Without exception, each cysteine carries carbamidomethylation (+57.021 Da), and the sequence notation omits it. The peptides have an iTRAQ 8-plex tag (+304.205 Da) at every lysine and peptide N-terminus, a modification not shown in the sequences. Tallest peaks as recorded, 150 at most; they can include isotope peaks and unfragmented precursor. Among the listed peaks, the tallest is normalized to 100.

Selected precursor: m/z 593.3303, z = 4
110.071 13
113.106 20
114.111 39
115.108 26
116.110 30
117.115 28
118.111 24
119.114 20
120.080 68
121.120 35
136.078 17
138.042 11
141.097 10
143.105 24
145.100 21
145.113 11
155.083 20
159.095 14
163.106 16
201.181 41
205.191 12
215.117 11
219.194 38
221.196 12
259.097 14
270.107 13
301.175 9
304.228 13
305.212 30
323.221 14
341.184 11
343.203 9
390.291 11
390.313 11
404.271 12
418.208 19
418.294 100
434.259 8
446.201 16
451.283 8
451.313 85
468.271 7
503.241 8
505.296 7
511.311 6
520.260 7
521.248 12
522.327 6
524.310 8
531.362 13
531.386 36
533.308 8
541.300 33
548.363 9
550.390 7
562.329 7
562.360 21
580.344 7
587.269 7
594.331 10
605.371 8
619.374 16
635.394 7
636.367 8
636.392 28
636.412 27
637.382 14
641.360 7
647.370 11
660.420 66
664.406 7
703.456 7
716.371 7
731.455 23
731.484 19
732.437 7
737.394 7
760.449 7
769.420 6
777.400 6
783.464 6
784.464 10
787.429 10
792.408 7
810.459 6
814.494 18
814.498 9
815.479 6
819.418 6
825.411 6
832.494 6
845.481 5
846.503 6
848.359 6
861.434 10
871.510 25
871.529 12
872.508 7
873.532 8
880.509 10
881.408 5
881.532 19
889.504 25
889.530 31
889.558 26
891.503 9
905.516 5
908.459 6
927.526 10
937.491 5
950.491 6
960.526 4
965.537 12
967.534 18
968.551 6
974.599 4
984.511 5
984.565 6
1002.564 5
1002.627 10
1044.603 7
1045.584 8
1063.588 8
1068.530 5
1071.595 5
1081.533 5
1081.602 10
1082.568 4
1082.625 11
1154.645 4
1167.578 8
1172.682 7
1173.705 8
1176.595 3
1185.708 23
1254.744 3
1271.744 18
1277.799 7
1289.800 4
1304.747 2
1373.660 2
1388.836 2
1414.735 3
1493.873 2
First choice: LLEATGISTVPGSGFGQK 99%
Modifications: only the fixed ones; Molecular formula: C92[13C]14H176N26[15N]2O32; Monoisotopic mass: 2369.3416 Da; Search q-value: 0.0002; Protein match: Aminotransferase class I/classII large domain-containing protein (Ahy_A05g025185, A0A444Z767); Species: Arachis hypogaea
Fragment annotation: 113.106: reporter ion, 114.111: reporter ion, 115.108: reporter ion, 116.110: reporter ion, 117.115: reporter ion, 118.111: reporter ion, 119.114: reporter ion, 121.120: reporter ion, 305.212: intact tag, 341.184: internal VPGS, 343.203: internal ATGI, 390.313: a1, 418.294: b1, 446.201: internal PGSGF, 451.313: y1, 531.386: b2, 541.300: y8^2, 562.360: y2-NH3, 619.374: y3-NH3, 636.392: y3, 641.360: y10^2, 660.420: b3, 703.456: a4, 731.455: b4, 732.437: y12-H2O^2, 783.464: y4, 814.498: b5-H2O, 832.494: b5, 871.510: b6-H2O, 872.508: b6-H2O+i, 889.530: b6, 927.526: y6, 967.534: y7-NH3, 968.551: y17-NH3^2, 984.565: y7, 1002.627: b7, 1063.588: y8-H2O, 1071.595: b8-H2O, 1081.602: y8, 1172.682: b9-H2O, 1173.705: b9-H2O+i, 1271.744: b10-H2O, 1289.800: b10

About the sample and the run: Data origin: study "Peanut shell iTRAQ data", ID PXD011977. Source species: Arachis hypogaea. Sample details: run type: fraction series; material: shell; extract: high-pH reversed-phase peptide fraction; itraq channels: mixed treatment conditions. The proteins underwent trypsin digestion. Instrument: TripleTOF 5600.